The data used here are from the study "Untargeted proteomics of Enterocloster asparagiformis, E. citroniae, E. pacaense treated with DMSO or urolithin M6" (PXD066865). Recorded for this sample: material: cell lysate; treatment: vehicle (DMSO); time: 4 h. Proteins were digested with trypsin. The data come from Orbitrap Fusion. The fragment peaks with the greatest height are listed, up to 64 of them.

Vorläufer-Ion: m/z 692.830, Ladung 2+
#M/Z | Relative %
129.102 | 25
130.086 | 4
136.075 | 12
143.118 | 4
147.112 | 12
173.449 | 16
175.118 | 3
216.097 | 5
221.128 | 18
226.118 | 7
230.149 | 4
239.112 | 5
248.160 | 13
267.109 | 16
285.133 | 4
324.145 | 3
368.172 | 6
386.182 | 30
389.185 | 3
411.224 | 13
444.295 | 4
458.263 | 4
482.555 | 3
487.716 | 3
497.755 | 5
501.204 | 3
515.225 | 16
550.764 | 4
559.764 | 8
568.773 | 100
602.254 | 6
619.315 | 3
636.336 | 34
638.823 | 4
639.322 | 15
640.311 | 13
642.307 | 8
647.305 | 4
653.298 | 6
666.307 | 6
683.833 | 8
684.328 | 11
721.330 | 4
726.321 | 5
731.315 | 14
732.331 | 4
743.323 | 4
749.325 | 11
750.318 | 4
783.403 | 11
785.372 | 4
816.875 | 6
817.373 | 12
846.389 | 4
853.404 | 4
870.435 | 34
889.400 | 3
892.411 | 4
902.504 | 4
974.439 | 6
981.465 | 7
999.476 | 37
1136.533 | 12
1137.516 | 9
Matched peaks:
y1 147.112
y2 248.160
y3 411.224
y5 636.336
y6 783.403
y7 870.435
y8 999.476
y9 1136.533
y9^2+ 568.773
y10^2+ 642.307
b3 386.182
b4 515.225
b5 602.254
b6 749.325
b8 974.439
b8^2+ 487.716
y1-H2O 129.102
y1-NH3 130.086
y2-H2O 230.149
y5-NH3 619.315
y7-NH3 853.404
y8-H2O 981.465
y9-H2O^2+ 559.764
b3-H2O 368.172
b6-H2O 731.315
a2 221.128
a6 721.330
PQ internal 226.118
HE-CO internal 239.112
HE internal 267.109
FH internal 285.133
immonium Y 136.075
Proposed peptides:
- TFHESFPQYTK (confident, 99%)
PTMs: none
Molecular formula: C65H89N15O19
Theoretical neutral mass: 1383.6459 Da
Cleavages seen: 9 of 10
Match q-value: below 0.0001
From protein: Diaminopropionate ammonia-lyase (dpaL, A0A3E2VBI3)
Position in protein: 33-43
Measured neutral mass: 1383.645 Da
Residues the ladder does not order: P7-Q8